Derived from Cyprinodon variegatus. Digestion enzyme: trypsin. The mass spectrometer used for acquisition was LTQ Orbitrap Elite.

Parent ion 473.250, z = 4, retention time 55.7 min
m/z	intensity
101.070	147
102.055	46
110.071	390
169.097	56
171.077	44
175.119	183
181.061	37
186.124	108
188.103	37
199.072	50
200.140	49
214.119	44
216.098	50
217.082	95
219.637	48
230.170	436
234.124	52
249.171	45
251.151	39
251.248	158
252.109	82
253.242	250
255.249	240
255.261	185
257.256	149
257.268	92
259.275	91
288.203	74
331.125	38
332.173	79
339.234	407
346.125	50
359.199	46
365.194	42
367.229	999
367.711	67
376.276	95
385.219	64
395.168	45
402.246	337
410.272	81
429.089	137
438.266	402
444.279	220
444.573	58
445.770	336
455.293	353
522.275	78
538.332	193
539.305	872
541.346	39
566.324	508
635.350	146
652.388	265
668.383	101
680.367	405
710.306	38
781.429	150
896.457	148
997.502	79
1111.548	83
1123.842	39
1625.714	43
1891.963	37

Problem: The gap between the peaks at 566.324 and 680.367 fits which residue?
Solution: Gap 114.043: asparagine (N), residue mass 114.043.

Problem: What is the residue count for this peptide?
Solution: A total of 14 residues.

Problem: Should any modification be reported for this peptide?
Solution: Affirmative: a TMT 6/10/11-plex tag on the N-terminus.

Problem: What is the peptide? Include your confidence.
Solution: (+229.16)-HAQNVNTDEIHNLR (almost certain)

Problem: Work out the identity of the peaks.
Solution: 101.07 = Imm-Q, 102.06 = Imm-E, 110.07 = Imm-H, 175.12 = y_1, 186.12 = int(NV-28), 188.10 = int(NT-28), 199.07 = int(TD-18), 214.12 = int(NV), 216.10 = int(NT), 217.08 = int(TD), 219.64 = b_2^2, 230.17 = whole tag, 251.15 = int(IH), 252.11 = int(HN), 288.20 = y_2, 331.13 = int(NTD), 332.17 = b_4-17^2, 339.23 = a_1, 346.13 = int(TDE), 365.19 = int(IHN), 367.23 = b_1, 385.22 = y_3-17, 402.25 = y_3, 410.27 = a_2, 438.27 = b_2, 522.28 = y_4-17, 538.33 = a_3, 539.31 = y_4, 566.32 = b_3, 652.39 = y_5, 680.37 = b_4, 781.43 = y_6, 896.46 = y_7, 997.50 = y_8, 1111.55 = y_9

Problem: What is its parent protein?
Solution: Apolipoprotein A-Ib (A0A3Q2D4Y7), residues 222 to 235.

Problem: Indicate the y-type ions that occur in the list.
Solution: y1, y2, y3, y4, y5, y6, y7, y8 and y9.

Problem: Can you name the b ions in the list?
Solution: b1, b2, b3 and b4.

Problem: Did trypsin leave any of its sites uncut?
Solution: No, none.